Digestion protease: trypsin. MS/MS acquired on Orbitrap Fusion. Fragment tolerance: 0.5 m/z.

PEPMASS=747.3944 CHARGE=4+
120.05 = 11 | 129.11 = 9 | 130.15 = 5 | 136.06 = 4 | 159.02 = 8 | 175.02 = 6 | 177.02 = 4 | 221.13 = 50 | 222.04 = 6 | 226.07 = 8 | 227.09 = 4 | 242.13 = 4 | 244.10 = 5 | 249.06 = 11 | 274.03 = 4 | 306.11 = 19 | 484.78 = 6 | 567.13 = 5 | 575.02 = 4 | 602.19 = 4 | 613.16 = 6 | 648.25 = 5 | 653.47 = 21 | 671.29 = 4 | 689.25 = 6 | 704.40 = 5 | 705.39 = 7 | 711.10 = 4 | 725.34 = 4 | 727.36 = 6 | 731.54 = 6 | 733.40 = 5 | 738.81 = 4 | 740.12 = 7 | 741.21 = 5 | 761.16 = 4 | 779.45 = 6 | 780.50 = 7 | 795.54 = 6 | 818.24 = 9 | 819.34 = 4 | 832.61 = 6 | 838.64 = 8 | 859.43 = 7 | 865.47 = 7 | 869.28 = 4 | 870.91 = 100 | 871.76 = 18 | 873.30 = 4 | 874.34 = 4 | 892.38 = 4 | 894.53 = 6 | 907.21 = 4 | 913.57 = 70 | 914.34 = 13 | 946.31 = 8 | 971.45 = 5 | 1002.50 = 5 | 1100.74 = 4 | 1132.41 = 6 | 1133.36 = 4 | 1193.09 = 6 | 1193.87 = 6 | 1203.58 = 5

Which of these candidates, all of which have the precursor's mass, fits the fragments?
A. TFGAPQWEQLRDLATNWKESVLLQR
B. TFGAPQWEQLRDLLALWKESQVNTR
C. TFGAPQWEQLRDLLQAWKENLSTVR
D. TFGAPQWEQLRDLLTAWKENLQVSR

C
How many b and y ions does each candidate match? 14 for A, 15 for B, 24 for C and 15 for D.

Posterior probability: 99%
Assignments: 870.91 y21^3, 913.57 y23^3, 221.13 a2, 306.11 b3, 120.05 immonium F, 249.06 b2, 818.24 y7, 838.64 y20^3, 159.02 immonium W, 175.02 y1, 779.45 y13^2, 1193.09 y19^2, 689.25 y6, 1203.58 y10, 971.45 y16^2, 274.03 y2, 671.29 y6-H2O, 602.19 b6, 892.38 b15^2